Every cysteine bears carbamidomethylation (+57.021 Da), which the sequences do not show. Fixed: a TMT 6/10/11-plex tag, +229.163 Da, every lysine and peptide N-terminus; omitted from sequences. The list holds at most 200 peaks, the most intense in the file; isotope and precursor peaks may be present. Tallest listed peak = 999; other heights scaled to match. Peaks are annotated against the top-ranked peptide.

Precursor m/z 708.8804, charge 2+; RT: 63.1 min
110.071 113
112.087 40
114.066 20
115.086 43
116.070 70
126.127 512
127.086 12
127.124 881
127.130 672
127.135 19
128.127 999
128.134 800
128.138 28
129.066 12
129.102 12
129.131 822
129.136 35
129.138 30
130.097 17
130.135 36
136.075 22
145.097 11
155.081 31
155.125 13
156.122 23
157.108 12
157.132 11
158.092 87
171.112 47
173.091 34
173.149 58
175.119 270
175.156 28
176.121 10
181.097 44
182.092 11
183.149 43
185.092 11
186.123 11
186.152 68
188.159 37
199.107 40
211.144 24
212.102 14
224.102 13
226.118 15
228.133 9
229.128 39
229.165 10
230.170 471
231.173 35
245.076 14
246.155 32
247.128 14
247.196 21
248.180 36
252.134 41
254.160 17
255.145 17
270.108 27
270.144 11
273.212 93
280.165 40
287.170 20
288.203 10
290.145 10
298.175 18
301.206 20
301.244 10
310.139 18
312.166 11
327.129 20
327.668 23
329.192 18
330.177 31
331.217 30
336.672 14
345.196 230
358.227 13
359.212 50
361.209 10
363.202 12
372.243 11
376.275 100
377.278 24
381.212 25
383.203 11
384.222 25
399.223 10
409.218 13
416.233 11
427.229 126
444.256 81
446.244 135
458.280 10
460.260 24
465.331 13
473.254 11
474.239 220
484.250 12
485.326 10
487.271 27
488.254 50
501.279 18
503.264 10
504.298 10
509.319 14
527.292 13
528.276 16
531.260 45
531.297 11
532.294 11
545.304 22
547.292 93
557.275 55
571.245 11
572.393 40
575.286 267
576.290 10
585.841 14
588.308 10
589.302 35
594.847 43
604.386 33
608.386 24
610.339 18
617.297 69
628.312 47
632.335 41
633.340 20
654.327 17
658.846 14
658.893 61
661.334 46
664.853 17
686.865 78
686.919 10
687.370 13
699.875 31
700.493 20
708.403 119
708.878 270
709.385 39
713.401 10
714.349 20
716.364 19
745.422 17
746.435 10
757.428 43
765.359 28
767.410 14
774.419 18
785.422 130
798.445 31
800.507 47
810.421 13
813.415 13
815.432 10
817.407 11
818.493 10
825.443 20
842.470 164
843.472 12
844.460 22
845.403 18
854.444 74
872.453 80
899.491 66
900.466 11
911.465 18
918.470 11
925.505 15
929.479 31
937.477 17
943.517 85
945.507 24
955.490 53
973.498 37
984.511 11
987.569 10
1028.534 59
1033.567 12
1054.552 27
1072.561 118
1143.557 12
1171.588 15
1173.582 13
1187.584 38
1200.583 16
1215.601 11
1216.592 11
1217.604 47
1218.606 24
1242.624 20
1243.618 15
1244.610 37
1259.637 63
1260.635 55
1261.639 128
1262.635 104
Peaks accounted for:
ion	m/z
Imm-R-17	112.087
tag reporter	126.127
tag reporter	127.124
tag reporter	127.130
tag reporter	127.135
tag reporter	128.127
tag reporter	128.134
tag reporter	128.138
tag reporter	129.131
tag reporter	129.136
tag reporter	129.138
tag reporter	130.135
internal TA-28	145.097
internal TA-18	155.081
y1-18	157.108
y1-17	158.092
internal TP-28	171.112
internal TA	173.091
y1	175.119
y1 13C	176.121
internal TP-18	181.097
internal PL-28	183.149
internal TP	199.107
internal PL	211.144
y2-17	229.128
intact tag	230.170
intact tag 13C	231.173
y2	246.155
internal PTA-18	252.134
internal PTA	270.144
internal PLS-18	280.165
internal PLS	298.175
y3-18	329.192
y3-17	330.177
b1	345.196
internal TPLS	399.223
y4-17	427.229
y4	444.256
a2	446.244
b2	474.239
y5-18	527.292
y5-17	528.276
y5	545.304
a3	547.292
b3-18	557.275
b3	575.286
b3 13C	576.290
y6	632.335
y6 13C	633.340
b4-18	654.327
parent-18^2	699.875
parent^2	708.878
parent^2 13C	709.385
y7	745.422
a5	757.428
b5-18	767.410
b5	785.422
y8-17	825.443
y8	842.470
y8 13C	843.472
a6	844.460
b6-18	854.444
b6	872.453
y9-18	925.505
y9	943.517
a7	945.507
b7-18	955.490
b7	973.498
y10-18	1054.552
y10	1072.561
Peptide call: DETPLSTPTAR (99%)
Modifications: only the fixed ones; Elemental formula: C57[13C]4H102N15[15N]O22; Intensity explained: 72%; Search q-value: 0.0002; From protein: Dachshund homolog 1 (DACH1, Q9UI36); Residues: 576-586

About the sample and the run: The sample analysed here came from Homo sapiens. Sample conditions: strain: KKU-055; material: biliary tract cancer cells; extract: whole proteome. Protease used: trypsin. Spectrometer: Q Exactive.